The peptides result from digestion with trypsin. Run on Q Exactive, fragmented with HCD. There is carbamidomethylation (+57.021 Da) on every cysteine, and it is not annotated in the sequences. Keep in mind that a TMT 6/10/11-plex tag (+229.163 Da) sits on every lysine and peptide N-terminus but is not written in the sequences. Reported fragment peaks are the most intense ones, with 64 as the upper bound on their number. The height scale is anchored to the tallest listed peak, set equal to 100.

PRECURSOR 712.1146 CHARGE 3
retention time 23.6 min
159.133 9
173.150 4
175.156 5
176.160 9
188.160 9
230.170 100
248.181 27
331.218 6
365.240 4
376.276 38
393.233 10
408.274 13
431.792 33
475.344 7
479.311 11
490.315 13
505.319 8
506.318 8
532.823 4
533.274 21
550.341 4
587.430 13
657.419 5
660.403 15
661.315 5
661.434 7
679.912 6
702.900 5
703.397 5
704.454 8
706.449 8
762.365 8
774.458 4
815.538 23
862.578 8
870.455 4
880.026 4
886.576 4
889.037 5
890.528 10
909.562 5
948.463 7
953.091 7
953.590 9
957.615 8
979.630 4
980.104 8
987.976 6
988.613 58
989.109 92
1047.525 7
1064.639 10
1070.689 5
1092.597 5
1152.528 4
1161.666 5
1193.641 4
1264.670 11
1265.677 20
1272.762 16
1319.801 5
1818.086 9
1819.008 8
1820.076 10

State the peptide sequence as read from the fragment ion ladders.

The precursor's neutral mass is 2133.322 Da, given m/z 712.1146 and charge 3+.

y series, reading in from the C-terminus, initial value water plus a proton (19.018):
y1 376.276: +357.258 = K(+229.16)
y2 505.319: +129.043 = E
y3 862.578: +357.259 = K(+229.16)
y5 1064.639: +202.061 = maybe A + M, or D + S; order not shown
y? 1319.801: +255.162 = maybe R + V; order not shown
Subtract the last y ion from the whole peptide (MH+): 814.53 = a gap of unknown composition

We read the b series from the N-terminus, starting from a proton (1.007):
b1 587.430: +586.423 = K(+229.16) with the terminal +229.16
b3 815.538: +228.108 = maybe D + L/I, or E + V, or M + P; order not shown
b4 886.576: +71.038 = A
b5 957.615: +71.039 = A
b6 1070.689: +113.074 = L/I
b8 1272.762: +202.073 = maybe A + M, or D + S; order not shown
The whole peptide (MH+ - H2O) lies 843.56 above the last b ion, matching a gap of unknown composition

Putting the steps together: K<228.108>AAL<202.073>KEK. This is not a full sequence. Any L could be I.

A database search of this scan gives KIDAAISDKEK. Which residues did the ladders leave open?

228.108 = ID (calculated 228.111)
202.073 = SD (calculated 202.059)
The peptide's calculated mass is 2133.318 Da.

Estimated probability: 99%
Fragment annotation: 376.276 is y1; 505.319 is y2; 862.578 is y3; 431.792 is y3^2; 1064.639 is y5; 532.823 is y5^2; 1319.801 is y8; 660.403 is y8^2; 774.458 is y10^2; 587.430 is b1; 815.538 is b3; 408.274 is b3^2; 886.576 is b4; 957.615 is b5; 479.311 is b5^2; 1070.689 is b6; 1272.762 is b8; 880.026 is b10^2; 230.170 is intact tag